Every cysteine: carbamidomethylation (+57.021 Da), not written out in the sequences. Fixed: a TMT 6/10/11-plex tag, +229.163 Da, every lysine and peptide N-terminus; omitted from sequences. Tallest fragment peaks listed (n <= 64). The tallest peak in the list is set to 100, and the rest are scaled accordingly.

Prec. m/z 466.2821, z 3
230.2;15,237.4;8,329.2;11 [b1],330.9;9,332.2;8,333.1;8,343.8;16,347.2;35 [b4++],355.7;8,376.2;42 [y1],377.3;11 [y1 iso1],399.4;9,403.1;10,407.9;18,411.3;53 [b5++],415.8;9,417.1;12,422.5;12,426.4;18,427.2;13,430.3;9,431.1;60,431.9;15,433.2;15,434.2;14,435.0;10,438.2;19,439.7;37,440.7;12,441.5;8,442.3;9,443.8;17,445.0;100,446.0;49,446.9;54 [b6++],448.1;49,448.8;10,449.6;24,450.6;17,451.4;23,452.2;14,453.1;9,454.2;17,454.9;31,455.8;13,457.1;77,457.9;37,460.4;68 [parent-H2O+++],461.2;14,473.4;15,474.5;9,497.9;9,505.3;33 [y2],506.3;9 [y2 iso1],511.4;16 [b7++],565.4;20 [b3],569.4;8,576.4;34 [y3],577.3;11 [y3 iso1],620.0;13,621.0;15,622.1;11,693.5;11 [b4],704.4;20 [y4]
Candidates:
  VHVQQAEK [near certain, 98%]
PTMs: only the fixed ones
Formula: C56[13C]8H107N15[15N]2O17
Precursor mass error: +0.3 ppm
Share of listed intensity explained: 31%
Cleavages seen: 6 of 7
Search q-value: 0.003
Neutral mass: 1395.824 Da

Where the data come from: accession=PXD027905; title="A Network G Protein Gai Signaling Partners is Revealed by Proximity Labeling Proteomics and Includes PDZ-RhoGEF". The sample was obtained from Homo sapiens. Digestion enzyme: trypsin. Acquisition details: instrument Orbitrap Fusion, fragmentation CID. Expect fragment mass errors of up to 0.5 m/z.